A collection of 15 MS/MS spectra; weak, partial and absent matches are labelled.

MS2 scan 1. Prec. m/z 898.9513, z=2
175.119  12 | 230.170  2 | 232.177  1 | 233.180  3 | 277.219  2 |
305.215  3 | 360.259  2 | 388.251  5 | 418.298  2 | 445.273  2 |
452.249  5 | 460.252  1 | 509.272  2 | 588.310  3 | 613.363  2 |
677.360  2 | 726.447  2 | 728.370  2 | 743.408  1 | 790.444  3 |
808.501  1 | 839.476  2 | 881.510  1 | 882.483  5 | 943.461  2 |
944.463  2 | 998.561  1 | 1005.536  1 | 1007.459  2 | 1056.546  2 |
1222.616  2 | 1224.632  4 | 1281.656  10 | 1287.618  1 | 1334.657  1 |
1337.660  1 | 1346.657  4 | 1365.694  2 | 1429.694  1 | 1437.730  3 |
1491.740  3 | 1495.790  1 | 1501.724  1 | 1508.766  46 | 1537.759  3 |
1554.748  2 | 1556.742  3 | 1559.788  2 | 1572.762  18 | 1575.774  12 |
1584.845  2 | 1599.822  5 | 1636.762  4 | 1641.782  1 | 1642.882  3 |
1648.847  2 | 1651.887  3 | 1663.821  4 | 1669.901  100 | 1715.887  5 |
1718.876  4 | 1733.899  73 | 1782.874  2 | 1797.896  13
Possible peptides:
  (+304.21)-M(+15.99)GPALSQGM(+15.99)GAGLDR (probable)
Modifications: a TMTpro tag on the N-terminus, oxidation on M1 and oxidation on M9
Calculated mass: 1795.8881 Da
Precursor error: -0.1 ppm
Explained intensity: 15%
Bonds covered: 8 of 14
Observed mass: 1795.888 Da
Fragment annotation:
175.12	y1
460.25	y4
588.31	y6
1007.46	y10
452.25	b1
509.27	b2
677.36	b4
790.44	b5
1005.54	b7
1337.66	b11
728.37	y8-64
943.46	y10-64
1056.55	y11-64
1224.63	y13-64
1281.66	y14-64
445.27	b2-64
613.36	b4-64
726.45	b5-64
998.56	b8-64
305.22	whole tag

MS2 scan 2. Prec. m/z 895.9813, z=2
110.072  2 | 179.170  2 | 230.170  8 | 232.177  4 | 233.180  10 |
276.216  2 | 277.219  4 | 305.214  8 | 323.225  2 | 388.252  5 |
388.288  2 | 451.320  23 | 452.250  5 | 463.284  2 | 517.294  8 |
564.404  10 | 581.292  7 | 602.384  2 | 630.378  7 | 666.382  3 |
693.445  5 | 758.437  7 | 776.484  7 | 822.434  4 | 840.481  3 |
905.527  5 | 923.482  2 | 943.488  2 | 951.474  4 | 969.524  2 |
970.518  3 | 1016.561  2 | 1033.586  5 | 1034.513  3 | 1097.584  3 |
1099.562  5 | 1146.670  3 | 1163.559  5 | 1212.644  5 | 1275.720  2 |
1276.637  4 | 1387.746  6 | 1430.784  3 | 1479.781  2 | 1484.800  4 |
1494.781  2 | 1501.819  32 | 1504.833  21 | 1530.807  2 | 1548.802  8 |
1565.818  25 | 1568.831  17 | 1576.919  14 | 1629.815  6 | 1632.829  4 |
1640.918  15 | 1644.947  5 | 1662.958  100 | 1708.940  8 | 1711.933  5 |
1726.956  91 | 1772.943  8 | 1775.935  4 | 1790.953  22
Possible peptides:
  (+304.21)-M(+15.99)M(+15.99)GLAEEEIK(+304.21) (probable)
Modifications: a TMTpro tag on the N-terminus, oxidation on M1, oxidation on M2 and a TMTpro tag on K10
Calculated mass: 1789.9451 Da
Precursor error: +1.6 ppm
Explained intensity: 15%
Bonds covered: 4 of 9
Observed mass: 1789.948 Da
Fragment annotation:
451.32	y1
564.40	y2
693.45	y3
452.25	b1
951.47	b6-18
1034.51	b7-64
1163.56	b8-64
1276.64	b9-64
1790.95	p
305.21	whole tag

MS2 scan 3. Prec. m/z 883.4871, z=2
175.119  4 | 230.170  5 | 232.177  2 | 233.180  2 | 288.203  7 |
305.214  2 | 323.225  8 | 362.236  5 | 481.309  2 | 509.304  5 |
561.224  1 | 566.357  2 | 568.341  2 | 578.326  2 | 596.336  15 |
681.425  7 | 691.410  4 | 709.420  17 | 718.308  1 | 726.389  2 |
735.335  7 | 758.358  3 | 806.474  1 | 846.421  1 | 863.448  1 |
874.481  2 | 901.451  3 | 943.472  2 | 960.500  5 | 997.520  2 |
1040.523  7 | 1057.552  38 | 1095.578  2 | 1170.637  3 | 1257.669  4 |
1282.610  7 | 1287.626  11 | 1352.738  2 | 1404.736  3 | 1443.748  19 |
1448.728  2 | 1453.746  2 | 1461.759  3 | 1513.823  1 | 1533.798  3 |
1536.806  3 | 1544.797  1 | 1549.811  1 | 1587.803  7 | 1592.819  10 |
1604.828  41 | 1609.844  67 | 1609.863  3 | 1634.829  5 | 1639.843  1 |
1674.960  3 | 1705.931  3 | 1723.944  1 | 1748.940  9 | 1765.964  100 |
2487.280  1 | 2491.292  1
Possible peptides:
  (+304.21)-GFSILDPTRWNR (probable)
Modifications: a TMTpro tag on the N-terminus
Calculated mass: 1764.9596 Da
Precursor error: +0.0 ppm
Explained intensity: 46%
Bonds covered: 5 of 11
Observed mass: 1764.960 Da
Fragment annotation:
175.12	y1
1057.55	y8
1170.64	y9
1257.67	y10
1404.74	y11
362.24	b1
509.30	b2
596.34	b3
709.42	b4
1040.52	y8-17
578.33	b3-18
691.41	b4-18
481.31	a2
568.34	a3
681.43	a4
874.48	p-18^2
1765.96	p
305.21	whole tag

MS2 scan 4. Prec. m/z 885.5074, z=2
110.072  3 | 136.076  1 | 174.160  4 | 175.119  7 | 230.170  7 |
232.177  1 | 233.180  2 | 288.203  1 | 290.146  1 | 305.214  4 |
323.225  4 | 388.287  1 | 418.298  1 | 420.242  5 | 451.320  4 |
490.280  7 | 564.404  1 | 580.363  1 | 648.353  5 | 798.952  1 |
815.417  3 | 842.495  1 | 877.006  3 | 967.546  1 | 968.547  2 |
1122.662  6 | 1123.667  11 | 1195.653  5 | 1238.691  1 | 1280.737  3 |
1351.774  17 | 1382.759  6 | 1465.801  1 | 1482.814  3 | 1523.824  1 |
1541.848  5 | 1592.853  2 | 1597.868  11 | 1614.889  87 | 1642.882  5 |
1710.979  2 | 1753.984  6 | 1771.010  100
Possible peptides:
  (+304.21)-DLDK(+304.21)AEAMIR (secure)
Modifications: a TMTpro tag on the N-terminus and a TMTpro tag on K4
Calculated mass: 1769.0003 Da
Precursor error: -0.0 ppm
Explained intensity: 16%
Bonds covered: 6 of 9
Observed mass: 1769.000 Da
Fragment annotation:
175.12	y1
288.20	y2
490.28	y4
1122.66	y7
420.24	b1
648.35	b3
1280.74	b6
1351.77	b7
1482.81	b8
305.21	whole tag

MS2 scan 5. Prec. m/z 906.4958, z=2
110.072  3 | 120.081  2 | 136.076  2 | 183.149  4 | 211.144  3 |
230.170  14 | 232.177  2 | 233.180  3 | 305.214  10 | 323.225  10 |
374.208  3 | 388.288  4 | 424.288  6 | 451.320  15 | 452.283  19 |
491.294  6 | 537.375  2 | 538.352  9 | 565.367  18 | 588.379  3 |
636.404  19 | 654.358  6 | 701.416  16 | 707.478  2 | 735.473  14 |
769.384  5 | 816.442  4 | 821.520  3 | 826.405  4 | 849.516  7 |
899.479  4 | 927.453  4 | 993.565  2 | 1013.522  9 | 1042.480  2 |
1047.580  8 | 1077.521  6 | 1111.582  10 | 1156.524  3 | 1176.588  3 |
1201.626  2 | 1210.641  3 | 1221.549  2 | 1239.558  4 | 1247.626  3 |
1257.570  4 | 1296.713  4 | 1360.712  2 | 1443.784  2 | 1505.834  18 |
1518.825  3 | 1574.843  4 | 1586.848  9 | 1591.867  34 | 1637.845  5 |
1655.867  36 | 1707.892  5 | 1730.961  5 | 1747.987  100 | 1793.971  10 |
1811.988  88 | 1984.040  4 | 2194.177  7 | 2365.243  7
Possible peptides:
  (+304.21)-FLAVNM(+15.99)DYSK(+304.21) (secure)
Modifications: a TMTpro tag on the N-terminus, oxidation on M6 and a TMTpro tag on K10
Calculated mass: 1810.9785 Da
Precursor error: -0.8 ppm
Explained intensity: 46%
Bonds covered: 9 of 9
Observed mass: 1810.977 Da
Fragment annotation:
451.32	y1
538.35	y2
701.42	y3
816.44	y4
1077.52	y6
1176.59	y7
1247.63	y8
1360.71	y9
452.28	b1
565.37	b2
636.40	b3
735.47	b4
849.52	b5
1111.58	b7
899.48	y5-64
1013.52	y6-64
1296.71	y9-64
1047.58	b7-64
1210.64	b8-64
424.29	a1
537.38	a2
707.48	a4
821.52	a5
1811.99	p
120.08	immonium F
136.08	immonium Y
305.21	whole tag

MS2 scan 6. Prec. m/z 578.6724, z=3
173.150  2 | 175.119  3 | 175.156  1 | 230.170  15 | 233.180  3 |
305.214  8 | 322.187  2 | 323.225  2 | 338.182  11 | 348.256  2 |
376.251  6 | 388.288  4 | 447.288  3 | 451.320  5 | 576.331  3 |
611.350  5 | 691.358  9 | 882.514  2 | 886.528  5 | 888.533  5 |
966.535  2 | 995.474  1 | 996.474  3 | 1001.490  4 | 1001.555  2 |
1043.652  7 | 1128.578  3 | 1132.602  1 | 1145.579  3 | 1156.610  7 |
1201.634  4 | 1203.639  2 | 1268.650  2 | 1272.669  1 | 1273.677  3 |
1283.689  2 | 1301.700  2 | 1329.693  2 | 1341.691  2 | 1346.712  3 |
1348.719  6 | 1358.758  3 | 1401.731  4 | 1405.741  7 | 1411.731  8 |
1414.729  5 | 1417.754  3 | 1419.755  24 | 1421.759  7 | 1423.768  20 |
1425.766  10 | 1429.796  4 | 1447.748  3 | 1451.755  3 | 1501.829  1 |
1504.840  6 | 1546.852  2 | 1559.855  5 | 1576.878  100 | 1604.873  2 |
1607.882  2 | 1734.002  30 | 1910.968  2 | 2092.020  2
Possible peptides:
  (+304.21)-AAEDK(+304.21)C(+57.02)K(+304.21) (probable)
Modifications: a TMTpro tag on the N-terminus, a TMTpro tag on K5, carbamidomethylation on C6 and a TMTpro tag on K7
Calculated mass: 1732.9963 Da
Precursor error: -0.6 ppm
Explained intensity: 20%
Bonds covered: 6 of 6
Observed mass: 1732.995 Da
Fragment annotation:
451.32	y1
611.35	y2
1043.65	y3
1358.76	y6
376.25	b1
447.29	b2
576.33	b3
691.36	b4
1283.69	b6
348.26	a1
1734.00	p
305.21	whole tag

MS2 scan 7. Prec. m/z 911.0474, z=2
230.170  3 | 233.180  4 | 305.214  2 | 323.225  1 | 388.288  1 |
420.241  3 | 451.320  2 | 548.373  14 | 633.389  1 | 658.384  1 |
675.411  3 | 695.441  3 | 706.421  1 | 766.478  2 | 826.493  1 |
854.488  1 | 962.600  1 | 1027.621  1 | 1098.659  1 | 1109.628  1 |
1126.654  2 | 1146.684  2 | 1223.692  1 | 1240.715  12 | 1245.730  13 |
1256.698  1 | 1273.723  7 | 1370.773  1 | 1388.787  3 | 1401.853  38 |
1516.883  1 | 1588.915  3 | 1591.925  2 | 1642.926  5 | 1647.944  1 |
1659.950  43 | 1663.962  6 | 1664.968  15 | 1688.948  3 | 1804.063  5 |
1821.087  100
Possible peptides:
  (+304.21)-DVRPSPVAFPK(+304.21) (secure)
Modifications: a TMTpro tag on the N-terminus and a TMTpro tag on K11
Calculated mass: 1820.0805 Da
Precursor error: -0.2 ppm
Explained intensity: 64%
Bonds covered: 7 of 10
Observed mass: 1820.080 Da
Fragment annotation:
451.32	y1
548.37	y2
695.44	y3
766.48	y4
962.60	y6
1146.68	y8
1401.85	y10
420.24	b1
675.41	b3
1126.65	b8
1273.72	b9
1370.77	b10
658.38	b3-17
1109.63	b8-17
1256.70	b9-17
1098.66	a8
1245.73	a9
1821.09	p
305.21	whole tag

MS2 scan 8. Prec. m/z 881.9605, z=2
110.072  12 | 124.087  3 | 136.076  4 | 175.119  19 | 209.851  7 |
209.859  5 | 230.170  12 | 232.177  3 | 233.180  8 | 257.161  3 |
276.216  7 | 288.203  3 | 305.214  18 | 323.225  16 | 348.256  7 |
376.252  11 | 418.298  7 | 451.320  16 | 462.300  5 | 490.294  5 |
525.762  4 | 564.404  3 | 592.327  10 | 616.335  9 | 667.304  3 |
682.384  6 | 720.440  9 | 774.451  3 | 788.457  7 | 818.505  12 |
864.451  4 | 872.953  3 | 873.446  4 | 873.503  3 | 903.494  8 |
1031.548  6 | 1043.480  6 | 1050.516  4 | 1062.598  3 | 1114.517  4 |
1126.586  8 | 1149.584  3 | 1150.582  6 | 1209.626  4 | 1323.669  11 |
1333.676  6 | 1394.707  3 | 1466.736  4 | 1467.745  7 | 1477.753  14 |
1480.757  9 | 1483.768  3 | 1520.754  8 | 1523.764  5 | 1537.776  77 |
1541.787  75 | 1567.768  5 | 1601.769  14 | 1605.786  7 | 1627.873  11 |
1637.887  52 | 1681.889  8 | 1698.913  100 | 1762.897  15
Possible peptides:
  (+304.21)-ANM(+15.99)YNEAVYLVR (probable)
Modifications: a TMTpro tag on the N-terminus and oxidation on M3
Calculated mass: 1761.9044 Da
Precursor error: +1.1 ppm
Explained intensity: 17%
Bonds covered: 6 of 11
Observed mass: 1761.906 Da
Fragment annotation:
175.12	y1
720.44	y6
1126.59	y9
376.25	b1
490.29	b2
1043.48	b6
1114.52	b7
257.16	y2-17
1209.63	y10-64
1323.67	y11-64
1050.52	b7-64
1149.58	b8-64
348.26	a1
462.30	a2
872.95	p-18^2
873.45	p-17^2
136.08	immonium Y
305.21	whole tag

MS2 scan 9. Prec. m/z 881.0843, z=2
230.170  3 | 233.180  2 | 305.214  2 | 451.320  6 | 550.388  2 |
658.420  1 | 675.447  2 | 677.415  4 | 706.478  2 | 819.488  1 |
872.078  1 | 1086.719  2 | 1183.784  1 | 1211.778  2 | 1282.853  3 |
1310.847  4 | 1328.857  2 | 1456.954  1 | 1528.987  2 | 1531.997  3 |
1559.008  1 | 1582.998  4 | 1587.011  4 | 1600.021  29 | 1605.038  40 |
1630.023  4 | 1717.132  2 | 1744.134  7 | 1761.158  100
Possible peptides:
  (+304.21)-TLRPALVGVVK(+304.21) (probable)
Modifications: a TMTpro tag on the N-terminus and a TMTpro tag on K11
Calculated mass: 1760.1533 Da
Precursor error: +0.4 ppm
Explained intensity: 54%
Bonds covered: 4 of 10
Observed mass: 1760.154 Da
Fragment annotation:
451.32	y1
550.39	y2
706.48	y4
1086.72	y8
675.45	b3
1211.78	b9
1310.85	b10
658.42	b3-17
1183.78	a9
1282.85	a10
872.08	p-18^2
1761.16	p
305.21	whole tag

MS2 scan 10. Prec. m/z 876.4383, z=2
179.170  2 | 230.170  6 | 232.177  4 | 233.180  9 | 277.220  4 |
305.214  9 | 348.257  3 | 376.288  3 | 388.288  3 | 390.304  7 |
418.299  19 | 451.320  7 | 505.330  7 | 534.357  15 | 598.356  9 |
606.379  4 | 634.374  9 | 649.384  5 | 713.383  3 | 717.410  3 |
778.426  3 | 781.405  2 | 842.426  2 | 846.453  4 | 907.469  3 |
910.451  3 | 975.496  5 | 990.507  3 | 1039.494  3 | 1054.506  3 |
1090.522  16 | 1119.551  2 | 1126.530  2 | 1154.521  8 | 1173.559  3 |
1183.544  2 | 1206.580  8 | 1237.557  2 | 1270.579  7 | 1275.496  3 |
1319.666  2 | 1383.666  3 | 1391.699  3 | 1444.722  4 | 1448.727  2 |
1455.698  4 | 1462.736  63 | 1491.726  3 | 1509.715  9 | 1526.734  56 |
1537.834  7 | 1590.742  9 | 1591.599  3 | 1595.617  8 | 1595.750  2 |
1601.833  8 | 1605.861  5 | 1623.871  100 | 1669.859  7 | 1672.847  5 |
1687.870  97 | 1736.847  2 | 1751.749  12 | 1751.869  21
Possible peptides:
  (+304.21)-LSEM(+15.99)EEDM(+15.99)K(+304.21) (probable)
Modifications: a TMTpro tag on the N-terminus, oxidation on M4, oxidation on M8 and a TMTpro tag on K9
Calculated mass: 1750.8614 Da
Precursor error: +0.3 ppm
Explained intensity: 28%
Bonds covered: 8 of 8
Observed mass: 1750.862 Da
Fragment annotation:
451.32	y1
598.36	y2
713.38	y3
842.43	y4
418.30	b1
505.33	b2
634.37	b3
781.41	b4
910.45	b5
1039.49	b6
1154.52	b7
534.36	y2-64
649.38	y3-64
778.43	y4-64
907.47	y5-64
1054.51	y6-64
1183.54	y7-64
1270.58	y8-64
717.41	b4-64
846.45	b5-64
975.50	b6-64
1090.52	b7-64
1237.56	b8-64
390.30	a1
606.38	a3
1126.53	a7
1751.87	p
305.21	whole tag

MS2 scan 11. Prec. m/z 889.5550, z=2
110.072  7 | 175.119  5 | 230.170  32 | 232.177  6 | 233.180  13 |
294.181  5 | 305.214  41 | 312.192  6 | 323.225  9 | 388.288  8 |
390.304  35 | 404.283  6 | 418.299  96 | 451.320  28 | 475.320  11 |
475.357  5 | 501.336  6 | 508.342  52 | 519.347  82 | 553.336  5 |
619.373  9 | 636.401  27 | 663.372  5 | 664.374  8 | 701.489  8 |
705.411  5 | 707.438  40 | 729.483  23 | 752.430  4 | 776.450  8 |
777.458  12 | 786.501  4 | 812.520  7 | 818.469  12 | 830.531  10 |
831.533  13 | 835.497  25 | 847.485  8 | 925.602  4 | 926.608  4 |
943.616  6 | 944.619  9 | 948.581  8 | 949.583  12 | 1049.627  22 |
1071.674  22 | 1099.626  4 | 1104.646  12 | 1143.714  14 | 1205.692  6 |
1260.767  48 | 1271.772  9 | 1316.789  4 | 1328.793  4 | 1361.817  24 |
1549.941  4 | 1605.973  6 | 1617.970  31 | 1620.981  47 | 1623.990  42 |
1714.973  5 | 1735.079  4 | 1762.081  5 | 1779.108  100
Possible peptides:
  (+304.21)-ITPLTLQAQGK(+304.21) (secure)
Modifications: a TMTpro tag on the N-terminus and a TMTpro tag on K11
Calculated mass: 1777.0959 Da
Precursor error: -0.2 ppm
Explained intensity: 51%
Bonds covered: 9 of 10
Observed mass: 1777.095 Da
Fragment annotation:
451.32	y1
508.34	y2
636.40	y3
707.44	y4
835.50	y5
948.58	y6
1049.63	y7
418.30	b1
519.35	b2
729.48	b4
830.53	b5
943.62	b6
1071.67	b7
619.37	y3-17
818.47	y5-17
501.34	b2-18
812.52	b5-18
925.60	b6-18
390.30	a1
701.49	a4
294.18	int(TPL-18)
312.19	int(TPL)
553.34	int(PLTLQ)
305.21	whole tag
926.61	b6-18 13C

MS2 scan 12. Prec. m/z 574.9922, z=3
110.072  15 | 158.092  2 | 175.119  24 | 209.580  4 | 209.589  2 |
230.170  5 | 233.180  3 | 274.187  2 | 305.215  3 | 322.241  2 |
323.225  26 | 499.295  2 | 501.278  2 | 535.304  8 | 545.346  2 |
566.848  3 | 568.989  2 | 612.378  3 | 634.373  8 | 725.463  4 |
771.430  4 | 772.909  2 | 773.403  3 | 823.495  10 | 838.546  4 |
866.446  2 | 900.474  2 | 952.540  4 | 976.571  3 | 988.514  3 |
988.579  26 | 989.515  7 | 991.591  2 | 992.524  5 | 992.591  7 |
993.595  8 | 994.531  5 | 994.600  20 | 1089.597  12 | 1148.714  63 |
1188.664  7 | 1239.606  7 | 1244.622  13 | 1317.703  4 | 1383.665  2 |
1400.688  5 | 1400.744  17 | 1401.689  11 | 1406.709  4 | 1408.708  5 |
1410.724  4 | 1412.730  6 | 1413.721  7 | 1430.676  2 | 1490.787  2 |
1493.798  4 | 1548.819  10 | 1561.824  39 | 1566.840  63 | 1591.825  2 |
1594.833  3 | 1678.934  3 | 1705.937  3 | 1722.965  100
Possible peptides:
  (+304.21)-TEVEESK(+304.21)HR (probable)
Modifications: a TMTpro tag on the N-terminus and a TMTpro tag on K7
Calculated mass: 1721.9557 Da
Precursor error: -0.6 ppm
Explained intensity: 29%
Bonds covered: 4 of 8
Observed mass: 1721.955 Da
Fragment annotation:
175.12	y1
1089.60	y6
1188.66	y7
1317.70	y8
535.30	b2
634.37	b3
158.09	y1-17
568.99	p-18^3
1722.97	p
110.07	immonium H
305.22	whole tag

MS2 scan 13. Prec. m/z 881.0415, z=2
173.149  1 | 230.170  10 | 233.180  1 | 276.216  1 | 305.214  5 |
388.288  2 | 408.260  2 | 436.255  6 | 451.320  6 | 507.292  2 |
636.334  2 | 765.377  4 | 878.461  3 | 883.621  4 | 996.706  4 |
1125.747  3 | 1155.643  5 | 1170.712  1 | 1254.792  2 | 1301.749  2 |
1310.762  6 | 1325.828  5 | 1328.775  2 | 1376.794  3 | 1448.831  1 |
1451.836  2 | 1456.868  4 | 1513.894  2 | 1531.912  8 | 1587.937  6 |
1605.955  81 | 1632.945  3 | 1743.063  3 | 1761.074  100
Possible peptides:
  (+304.21)-AMEEK(+304.21)IK(+304.21) (outside chance)
  (+304.21)-AMEEIK(+304.21)K(+304.21) (outside chance)
  (+304.21)-MAEEK(+304.21)IK(+304.21) (outside chance)
The order of two neighbouring residues is in doubt.
Observed mass: 1760.068 Da
Fragment annotation (top candidate):
451.32	y1
996.71	y3
1125.75	y4
1254.79	y5
507.29	b2
636.33	b3
765.38	b4
1310.76	b6
1761.07	p
305.21	whole tag

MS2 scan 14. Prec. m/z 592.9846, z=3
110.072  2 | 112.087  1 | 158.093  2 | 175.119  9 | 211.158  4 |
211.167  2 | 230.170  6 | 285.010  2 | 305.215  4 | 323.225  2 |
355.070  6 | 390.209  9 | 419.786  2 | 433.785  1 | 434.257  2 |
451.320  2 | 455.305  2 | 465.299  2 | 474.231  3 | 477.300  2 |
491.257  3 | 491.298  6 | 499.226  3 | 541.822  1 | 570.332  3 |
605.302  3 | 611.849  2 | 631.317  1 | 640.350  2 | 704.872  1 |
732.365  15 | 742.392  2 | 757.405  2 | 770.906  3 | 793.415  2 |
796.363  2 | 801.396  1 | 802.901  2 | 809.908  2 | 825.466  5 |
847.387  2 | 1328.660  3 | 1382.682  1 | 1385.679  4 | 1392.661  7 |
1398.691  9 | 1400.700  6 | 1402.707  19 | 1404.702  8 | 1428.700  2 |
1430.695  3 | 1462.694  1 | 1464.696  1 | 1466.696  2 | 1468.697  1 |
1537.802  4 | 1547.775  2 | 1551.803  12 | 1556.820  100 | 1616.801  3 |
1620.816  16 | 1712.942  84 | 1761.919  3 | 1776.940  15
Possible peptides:
  (+304.21)-EK(+304.21)DTGM(+15.99)TGSAR (probable)
Modifications: a TMTpro tag on the N-terminus, a TMTpro tag on K2 and oxidation on M6
Calculated mass: 1775.9333 Da
Precursor error: -0.7 ppm
Explained intensity: 18%
Bonds covered: 8 of 10
Observed mass: 1775.932 Da
Fragment annotation:
175.12	y1
390.21	y4
491.26	y5
796.36	y8
434.26	b1
433.79	b2^2
491.30	b3^2
541.82	b4^2
570.33	b5^2
158.09	y1-17
474.23	y5-17
631.32	y7-64
732.37	y8-64
847.39	y9-64
1776.94	p
112.09	immonium R-17
305.22	whole tag

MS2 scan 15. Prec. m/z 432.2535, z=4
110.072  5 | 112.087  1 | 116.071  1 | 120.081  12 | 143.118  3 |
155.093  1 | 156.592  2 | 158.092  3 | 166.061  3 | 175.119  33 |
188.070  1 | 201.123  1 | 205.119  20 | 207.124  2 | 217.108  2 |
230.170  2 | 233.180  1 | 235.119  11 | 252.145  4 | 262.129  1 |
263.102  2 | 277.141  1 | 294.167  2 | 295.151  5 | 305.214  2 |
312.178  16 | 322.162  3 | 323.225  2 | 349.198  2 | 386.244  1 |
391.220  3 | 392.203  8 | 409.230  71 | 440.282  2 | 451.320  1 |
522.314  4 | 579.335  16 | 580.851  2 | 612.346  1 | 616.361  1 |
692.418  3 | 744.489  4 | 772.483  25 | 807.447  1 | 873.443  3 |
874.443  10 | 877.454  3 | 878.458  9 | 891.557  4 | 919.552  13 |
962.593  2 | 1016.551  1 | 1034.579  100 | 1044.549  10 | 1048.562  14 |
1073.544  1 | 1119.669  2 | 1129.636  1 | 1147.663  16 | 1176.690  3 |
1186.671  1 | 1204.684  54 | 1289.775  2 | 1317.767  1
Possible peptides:
  (+304.21)-M(+15.99)ELINLLVSFAR (favoured)
Observed mass: 1724.985 Da
Fragment annotation:
175.12	y1
579.34	y5
692.42	y6
919.55	y8
807.45	b4
1034.58	b6
1147.66	b7
158.09	y1-17
1119.67	a7
112.09	immonium R-17
120.08	immonium F
305.21	whole tag

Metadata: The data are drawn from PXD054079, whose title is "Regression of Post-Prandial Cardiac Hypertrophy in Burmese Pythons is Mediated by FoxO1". Taxonomy: Python bivittatus. Digestion enzyme: trypsin. Acquisition instrument: Q Exactive HF-X. Peaks come from MaxQuant's processed lists, in which most multiply charged fragments are given as 1+.